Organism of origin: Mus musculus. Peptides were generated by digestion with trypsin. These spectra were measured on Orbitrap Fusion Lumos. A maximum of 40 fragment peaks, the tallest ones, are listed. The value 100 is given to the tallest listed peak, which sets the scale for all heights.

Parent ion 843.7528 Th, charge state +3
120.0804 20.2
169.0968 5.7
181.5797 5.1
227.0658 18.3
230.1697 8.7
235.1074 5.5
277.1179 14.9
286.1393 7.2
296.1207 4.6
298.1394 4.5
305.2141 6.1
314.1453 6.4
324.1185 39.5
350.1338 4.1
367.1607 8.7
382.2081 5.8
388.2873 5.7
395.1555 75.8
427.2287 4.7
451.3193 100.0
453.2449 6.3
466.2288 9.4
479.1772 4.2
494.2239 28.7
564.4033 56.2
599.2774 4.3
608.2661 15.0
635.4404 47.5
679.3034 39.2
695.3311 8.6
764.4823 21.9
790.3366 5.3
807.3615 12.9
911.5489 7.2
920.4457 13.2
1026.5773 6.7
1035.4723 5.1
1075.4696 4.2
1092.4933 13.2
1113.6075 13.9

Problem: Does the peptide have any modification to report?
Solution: Yes. Mods: acetylation on the N-terminus, phosphorylation on S1 and a TMTpro tag on K20.

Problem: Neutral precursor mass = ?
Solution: 2528.237 Da [(m/z − 1.00728) × 3].

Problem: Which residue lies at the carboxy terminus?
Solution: It is lysine (K).

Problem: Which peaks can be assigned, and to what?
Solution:
451.3193	y1
564.4033	y2
635.4404	y3
764.4823	y4
911.5489	y5
1026.5773	y6
1113.6075	y7
227.0658	b2-H3PO4
324.1185	b3-H3PO4
395.1555	b4-H3PO4
494.2239	b5-H3PO4
608.2661	b6-H3PO4
679.3034	b7-H3PO4
807.3615	b8-H3PO4
920.4457	b9-H3PO4
1035.4723	b10-H3PO4
1092.4933	b11-H3PO4
169.0968	internal PA
277.1179	internal FE
286.1393	internal LDG
314.1453	internal NAQ
350.1338	internal SDF
382.2081	internal PAVN
427.2287	internal NAQL
453.2449	internal PAVNA
479.1772	internal SDFE
120.0804	Imm-F
305.2141	tag ion

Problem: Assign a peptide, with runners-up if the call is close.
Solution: [Acetyl]-S[Phospho]DPAVNAQLDGIISDFEALK[TMTpro] (very high)

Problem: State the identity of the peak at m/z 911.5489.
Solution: m/z 911.5489 is labelled y5, which refers to the last 5 residues (FEALK), charge 1+.

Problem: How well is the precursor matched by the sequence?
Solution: Calculated m/z 843.7530 implies an error of -0.3 ppm.

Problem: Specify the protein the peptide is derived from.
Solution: Isoform 3 of Septin-9 (Septin9, Q80UG5-3), residues 2 to 21.